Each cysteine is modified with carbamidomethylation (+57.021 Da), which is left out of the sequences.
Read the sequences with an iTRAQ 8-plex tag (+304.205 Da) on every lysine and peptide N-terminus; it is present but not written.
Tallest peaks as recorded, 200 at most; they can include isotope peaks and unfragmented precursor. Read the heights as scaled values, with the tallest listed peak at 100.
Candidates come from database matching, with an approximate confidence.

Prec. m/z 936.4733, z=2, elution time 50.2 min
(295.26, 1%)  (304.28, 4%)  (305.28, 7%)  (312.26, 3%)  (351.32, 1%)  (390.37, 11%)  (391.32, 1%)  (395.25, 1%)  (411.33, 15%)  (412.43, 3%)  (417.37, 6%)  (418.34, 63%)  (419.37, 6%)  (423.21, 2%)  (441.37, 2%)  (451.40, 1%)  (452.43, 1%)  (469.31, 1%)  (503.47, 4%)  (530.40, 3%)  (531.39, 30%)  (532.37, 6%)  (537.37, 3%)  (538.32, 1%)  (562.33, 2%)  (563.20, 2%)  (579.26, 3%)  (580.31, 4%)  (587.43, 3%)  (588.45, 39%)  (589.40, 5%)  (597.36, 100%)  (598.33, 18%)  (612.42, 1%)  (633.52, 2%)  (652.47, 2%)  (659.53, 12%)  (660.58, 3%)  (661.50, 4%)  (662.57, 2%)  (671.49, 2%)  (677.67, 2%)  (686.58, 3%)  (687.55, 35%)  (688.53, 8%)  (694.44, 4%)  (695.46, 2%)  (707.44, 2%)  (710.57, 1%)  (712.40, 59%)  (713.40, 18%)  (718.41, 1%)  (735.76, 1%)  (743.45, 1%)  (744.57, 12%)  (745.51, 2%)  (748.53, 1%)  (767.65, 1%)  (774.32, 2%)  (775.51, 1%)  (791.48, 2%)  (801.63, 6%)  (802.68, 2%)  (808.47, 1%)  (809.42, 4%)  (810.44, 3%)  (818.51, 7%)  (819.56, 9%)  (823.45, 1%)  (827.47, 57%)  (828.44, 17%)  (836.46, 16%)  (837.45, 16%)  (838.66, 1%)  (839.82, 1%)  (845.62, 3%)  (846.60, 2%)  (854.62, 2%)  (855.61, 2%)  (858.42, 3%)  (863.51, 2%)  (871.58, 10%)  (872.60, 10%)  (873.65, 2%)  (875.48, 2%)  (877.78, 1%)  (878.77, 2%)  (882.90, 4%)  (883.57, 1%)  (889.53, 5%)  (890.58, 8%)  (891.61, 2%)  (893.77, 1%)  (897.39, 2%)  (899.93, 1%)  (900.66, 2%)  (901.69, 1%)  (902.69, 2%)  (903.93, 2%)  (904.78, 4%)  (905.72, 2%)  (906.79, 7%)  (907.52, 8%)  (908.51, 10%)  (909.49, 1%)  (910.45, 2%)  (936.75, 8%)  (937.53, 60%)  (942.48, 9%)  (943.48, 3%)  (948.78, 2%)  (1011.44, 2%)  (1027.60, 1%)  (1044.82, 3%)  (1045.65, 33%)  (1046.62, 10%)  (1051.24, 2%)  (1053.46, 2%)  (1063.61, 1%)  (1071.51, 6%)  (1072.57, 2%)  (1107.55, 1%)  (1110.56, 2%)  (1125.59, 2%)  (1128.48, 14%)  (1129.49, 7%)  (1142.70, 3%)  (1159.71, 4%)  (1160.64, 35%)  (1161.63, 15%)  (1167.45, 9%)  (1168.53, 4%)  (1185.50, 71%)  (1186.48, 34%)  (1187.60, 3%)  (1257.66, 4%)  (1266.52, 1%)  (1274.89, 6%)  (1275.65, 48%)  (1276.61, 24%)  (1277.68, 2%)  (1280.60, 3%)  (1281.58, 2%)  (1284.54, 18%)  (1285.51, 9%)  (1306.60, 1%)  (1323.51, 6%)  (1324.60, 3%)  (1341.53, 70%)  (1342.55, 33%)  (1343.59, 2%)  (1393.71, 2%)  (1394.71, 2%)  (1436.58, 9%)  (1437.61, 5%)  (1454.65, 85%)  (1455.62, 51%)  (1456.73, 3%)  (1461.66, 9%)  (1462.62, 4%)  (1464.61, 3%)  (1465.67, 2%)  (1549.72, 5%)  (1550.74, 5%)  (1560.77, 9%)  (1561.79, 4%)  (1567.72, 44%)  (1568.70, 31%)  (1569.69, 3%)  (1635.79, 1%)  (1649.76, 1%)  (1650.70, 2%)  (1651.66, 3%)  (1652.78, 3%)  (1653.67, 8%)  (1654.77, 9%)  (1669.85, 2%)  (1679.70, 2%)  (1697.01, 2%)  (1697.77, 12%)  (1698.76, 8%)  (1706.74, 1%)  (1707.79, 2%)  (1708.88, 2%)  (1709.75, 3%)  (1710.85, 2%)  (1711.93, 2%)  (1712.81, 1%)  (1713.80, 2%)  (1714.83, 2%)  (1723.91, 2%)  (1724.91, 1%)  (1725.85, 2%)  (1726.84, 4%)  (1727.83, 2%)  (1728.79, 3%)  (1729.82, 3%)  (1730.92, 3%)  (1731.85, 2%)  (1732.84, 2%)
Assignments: 312.26 (y2 +HR), 411.33 (y3 +V), 597.36 (y5 +GE), 712.40 (y6 +D), 827.47 (y7 +D), 942.48 (y8 +D), 1071.51 (y9 +E), 1128.48 (y10 +G), 1185.50 (y11 +G), 1284.54 (y12 +V), 1341.53 (y13 +G), 1454.65 (y14 +L), 418.34 (b1 +I), 531.39 (b2 +L), 588.45 (b3 +G), 687.55 (b4 +V), 744.57 (b5 +G), 801.63 (b6 +G), 1045.65 (b8 +ED), 1160.64 (b9 +D), 1275.65 (b10 +D), 1461.66 (b12 +GE), 1560.77 (b13 +V), 1697.77 (b14 +H), 579.26 (y5-H2O), 580.31 (y5-NH3), 694.44 (y6-H2O), 809.42 (y7-H2O), 1053.46 (y9-H2O), 1167.45 (y11-H2O), 1323.51 (y13-H2O), 1436.58 (y14-H2O), 1142.70 (b9-H2O), 1257.66 (b10-H2O), 390.37 (a1), 503.47 (a2), 659.53 (a4), 412.43 (y3+i), 419.37 (b1+i), 532.37 (b2+i), 589.40 (b3+i), 598.33 (y5+i), 688.53 (b4+i), 713.40 (y6+i), 745.51 (b5+i), 802.68 (b6+i), 828.44 (y7+i), 943.48 (y8+i), 1046.62 (b8+i), 1072.57 (y9+i), 1129.49 (y10+i), 1161.63 (b9+i), 1186.48 (y11+i), 1276.61 (b10+i), 1285.51 (y12+i), 1342.55 (y13+i), 1455.62 (y14+i), 1462.62 (b12+i), 1561.79 (b13+i), 1698.76 (b14+i)
Hits:
- ILGVGGEDDDGEVHR	0.99
Elemental formula: C71[13C]7H126N23[15N]O29 | Explained intensity: 69% | Cleavages seen: 13 of 14 | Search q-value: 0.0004 | Order taken from the database: G11-E12

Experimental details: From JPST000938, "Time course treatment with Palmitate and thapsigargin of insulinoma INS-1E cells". The analysed material came from Rattus rattus. Sample details: material: INS-1E insulinoma cells; strain: INS-1E. Cleavage enzyme: trypsin. Note that the data were acquired on LTQ Orbitrap Velos with CID fragmentation. Expect fragment mass errors of up to 0.5 m/z.